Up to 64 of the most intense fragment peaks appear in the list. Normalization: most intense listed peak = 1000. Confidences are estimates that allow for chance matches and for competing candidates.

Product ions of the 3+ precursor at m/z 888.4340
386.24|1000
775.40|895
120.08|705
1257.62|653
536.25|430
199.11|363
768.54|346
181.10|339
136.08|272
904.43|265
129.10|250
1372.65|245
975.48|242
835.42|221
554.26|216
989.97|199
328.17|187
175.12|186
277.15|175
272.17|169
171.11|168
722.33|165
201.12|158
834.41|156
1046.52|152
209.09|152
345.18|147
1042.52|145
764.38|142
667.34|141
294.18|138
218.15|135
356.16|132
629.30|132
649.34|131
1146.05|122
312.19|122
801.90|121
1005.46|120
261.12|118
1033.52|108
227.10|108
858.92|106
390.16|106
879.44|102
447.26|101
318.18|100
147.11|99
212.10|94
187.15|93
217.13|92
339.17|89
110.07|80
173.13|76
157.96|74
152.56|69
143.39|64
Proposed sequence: EPFPTIYVDTKDPNAAEPYEPAAK (0.99)
PTMs: none
Chemical formula: C122H179N27O40
Error: -0.0 ppm
Matched intensity: 63%
Backbone bonds with an ion: 12 of 23
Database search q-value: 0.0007
Protein match: Asparagine--tRNA ligase, cytoplasmic (AsnRS, Q9V434)
Organism: Drosophila melanogaster
Precursor neutral mass: 2662.280 Da
Matched peaks:
120.08	imm. F
129.10	y(1)-H2O
136.08	imm. Y
147.11	y(1)
199.11	a(2)
201.12	y(2)-NH3
209.09	b(2)-H2O
212.10	internal-PN
218.15	y(2)
227.10	b(2)
261.12	internal-PY
277.15	internal-IY
294.18	internal-PTI-H2O
312.19	internal-PTI
345.18	internal-DTK
356.16	b(3)-H2O
386.24	y(4)
554.26	b(5)-H2O
629.30	internal-PYEPAA
667.34	b(6)-H2O
775.40	y(7)
858.92	y(16)²⁺
904.43	y(8)
975.48	y(9)
989.97	y(18)²⁺
1046.52	y(10)
1257.62	y(12)
1372.65	y(13)

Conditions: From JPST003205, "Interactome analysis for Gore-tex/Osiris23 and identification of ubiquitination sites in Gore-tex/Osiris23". Taxon: Drosophila melanogaster. The study asks how the ER protein Gore-tex/Osiris23 (Gox) drives nanopore formation in Drosophila olfactory hair cuticle through ER-phagy and endocytosis. Affinity purification mass spectrometry of tagged Gox expressed in S2 cells was used to find interacting proteins, and a PTM analysis mapped Gox ubiquitination sites. Digestion was done with trypsin.